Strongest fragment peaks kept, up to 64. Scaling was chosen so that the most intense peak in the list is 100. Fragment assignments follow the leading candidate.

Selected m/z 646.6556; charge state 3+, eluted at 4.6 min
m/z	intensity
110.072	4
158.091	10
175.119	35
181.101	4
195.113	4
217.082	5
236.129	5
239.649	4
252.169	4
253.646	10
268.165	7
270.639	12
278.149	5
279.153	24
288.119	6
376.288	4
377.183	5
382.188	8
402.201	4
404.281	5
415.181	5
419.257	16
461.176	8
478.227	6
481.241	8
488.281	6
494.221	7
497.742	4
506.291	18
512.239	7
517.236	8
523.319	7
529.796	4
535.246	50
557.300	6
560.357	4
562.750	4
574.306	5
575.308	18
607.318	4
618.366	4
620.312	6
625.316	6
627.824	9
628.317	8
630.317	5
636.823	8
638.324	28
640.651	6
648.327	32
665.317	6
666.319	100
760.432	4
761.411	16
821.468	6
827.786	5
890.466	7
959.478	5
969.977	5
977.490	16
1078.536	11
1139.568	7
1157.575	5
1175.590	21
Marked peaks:
175.12,y1
377.18,y3
478.23,y4
535.25,y5
648.33,y6
761.41,y7
890.47,y8
977.49,y9
1078.54,y10
1175.59,y11
636.82,y12 2+
419.26,b1
506.29,b2
666.32,b3
158.09,y1-NH3
517.24,y5-H2O
630.32,y6-H2O
959.48,y9-H2O
1157.58,y11-H2O
627.82,y12-H2O 2+
628.32,y12-NH3 2+
488.28,b2-H2O
638.32,a3
640.65,p-H2O 3+
195.11,internal PP
217.08,internal SE
415.18,internal PTSE
625.32,internal PPTSEL
Call: (tmtpro)-NSC(cam)PPTSELLGTSDR
Assignment confidence: near certain, 99%
Mods: a TMTpro tag on the N-terminus and carbamidomethylation on C3; Formula: C73[13C]7H133N21[15N]2O30S; Precursor mass error: -1.8 ppm; Protein's organism: Homo sapiens

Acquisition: The biological material was derived from Homo sapiens. Experimental condition: run type: fraction series; material: spinal cord tissue; extract: high-pH reversed-phase peptide fraction; fraction: 58. Proteins were subjected to digestion with trypsin. Spectra were recorded on Orbitrap Astral using HCD fragmentation.